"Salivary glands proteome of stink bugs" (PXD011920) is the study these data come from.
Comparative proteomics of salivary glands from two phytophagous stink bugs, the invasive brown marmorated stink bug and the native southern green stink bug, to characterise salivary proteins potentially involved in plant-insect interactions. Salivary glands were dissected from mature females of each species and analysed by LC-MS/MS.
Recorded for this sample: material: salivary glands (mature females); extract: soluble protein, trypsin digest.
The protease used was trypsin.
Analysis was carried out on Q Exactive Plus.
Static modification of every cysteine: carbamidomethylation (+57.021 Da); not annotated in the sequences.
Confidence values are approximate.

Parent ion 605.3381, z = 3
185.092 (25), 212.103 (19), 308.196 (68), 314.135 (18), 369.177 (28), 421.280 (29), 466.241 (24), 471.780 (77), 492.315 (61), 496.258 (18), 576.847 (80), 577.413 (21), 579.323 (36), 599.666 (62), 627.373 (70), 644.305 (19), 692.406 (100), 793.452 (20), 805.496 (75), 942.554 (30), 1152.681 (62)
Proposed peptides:
  QTTMVTPLHLLLFGSR (confidence 0.90)
Modifications: none
Formula: C82H136N22O22S
Theoretical neutral mass: 1812.9920 Da
Mass error: +0.2 ppm
Matched intensity: 73%
Cleavages seen: 7 of 15
Measured neutral mass: 1812.992 Da
Matched peaks:
212.103,b2-H2O
314.135,b3-NH3
466.241,y4
471.780,y8++
496.258,b9-H2O++
576.847,y10++
579.323,y5
599.666,precursor-NH3+++
627.373,y11++
644.305,b6-H2O
692.406,y6
805.496,y7
942.554,y8
1152.681,y10